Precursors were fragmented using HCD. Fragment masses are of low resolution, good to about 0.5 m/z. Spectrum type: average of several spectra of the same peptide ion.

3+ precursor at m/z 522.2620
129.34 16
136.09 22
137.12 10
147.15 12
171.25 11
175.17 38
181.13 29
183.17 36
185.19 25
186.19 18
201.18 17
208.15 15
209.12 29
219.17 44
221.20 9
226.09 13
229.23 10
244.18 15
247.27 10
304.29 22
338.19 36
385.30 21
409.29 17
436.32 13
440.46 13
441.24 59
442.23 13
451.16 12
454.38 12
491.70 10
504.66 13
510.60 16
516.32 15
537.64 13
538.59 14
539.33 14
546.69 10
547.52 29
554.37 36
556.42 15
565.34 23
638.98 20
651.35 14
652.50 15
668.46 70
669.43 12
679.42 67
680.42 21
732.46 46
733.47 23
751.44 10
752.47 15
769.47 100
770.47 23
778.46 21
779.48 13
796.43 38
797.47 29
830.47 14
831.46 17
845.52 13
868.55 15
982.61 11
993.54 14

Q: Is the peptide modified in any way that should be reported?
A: No, none.

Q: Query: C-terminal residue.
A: Arginine, written R.

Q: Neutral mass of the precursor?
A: M = (m/z − 1.00728) × 3 = 1563.764 Da.

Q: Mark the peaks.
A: 175.17: y1 | 208.15: b2-H2O | 209.12: b2-NH3 | 221.20: y3++ | 226.09: b2 | 304.29: y2 | 338.19: b3-NH3 | 385.30: y6++ | 440.46: b8-H2O++ | 441.24: y3 | 442.23: y3 isotope | 454.38: b4 | 516.32: precursor-H2O+++ | 554.37: y4 | 556.42: y9++ | 565.34: b5-H2O | 651.35: y5-NH3 | 668.46: y5 | 669.43: y5 isotope | 752.47: y6-NH3 | 769.47: y6 | 770.47: y6 isotope | 778.46: b7-H2O | 779.48: b7-H2O isotope | 796.43: b7 | 868.55: y7 | 982.61: y8 | 993.54: b9-H2O

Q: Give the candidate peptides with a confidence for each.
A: QPEVENVTNIHER
Estimated confidence: secure
Lower-ranked matches: none in contention

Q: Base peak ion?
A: The peak at m/z 769.47 belongs to y6, i.e. the last 6 residues (TNIHER), charge 1+.

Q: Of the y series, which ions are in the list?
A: y1, y2, y3, y4, y5, y6, y7, y8 and y9.

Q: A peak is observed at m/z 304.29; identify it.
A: At m/z 304.29: y2, corresponding to the last 2 residues (ER), charge 1+.